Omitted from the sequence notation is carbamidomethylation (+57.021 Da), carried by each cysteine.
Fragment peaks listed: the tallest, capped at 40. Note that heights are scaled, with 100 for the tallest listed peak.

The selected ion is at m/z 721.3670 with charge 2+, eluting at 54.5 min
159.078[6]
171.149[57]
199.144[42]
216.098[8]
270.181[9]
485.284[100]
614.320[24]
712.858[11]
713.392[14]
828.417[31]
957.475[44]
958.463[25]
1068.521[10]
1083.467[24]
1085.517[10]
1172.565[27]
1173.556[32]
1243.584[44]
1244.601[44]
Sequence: VVASQEDVEPGVGR [confident]
Molecular formula: C60H100N18O23
Precursor mass error: -1.0 ppm
Bonds covered: 8 of 13
From protein: Transcription-repair-coupling factor (mfd, Q9HZK3)
Location: 336-349
Measured neutral mass: 1440.719 Da
Fragment matches: {"159.078": "internal-AS", "171.149": "a2+", "199.144": "b2+", "216.098": "internal-SQ", "270.181": "b3+", "485.284": "y5+", "614.320": "b6+", "712.858": "parent-NH3++", "713.392": "y7+", "828.417": "b8+", "957.475": "y9+", "1085.517": "y10+", "1172.565": "y11+", "1243.584": "y12+"}

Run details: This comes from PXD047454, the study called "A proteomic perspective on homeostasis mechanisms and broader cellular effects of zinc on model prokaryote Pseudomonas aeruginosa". Source species: Pseudomonas aeruginosa PAO1. Conditions of this sample: material: cells; medium: M9 minimal medium; time: 16 h (mid-log phase). Proteins were digested with trypsin. The mass spectrometer was Q Exactive.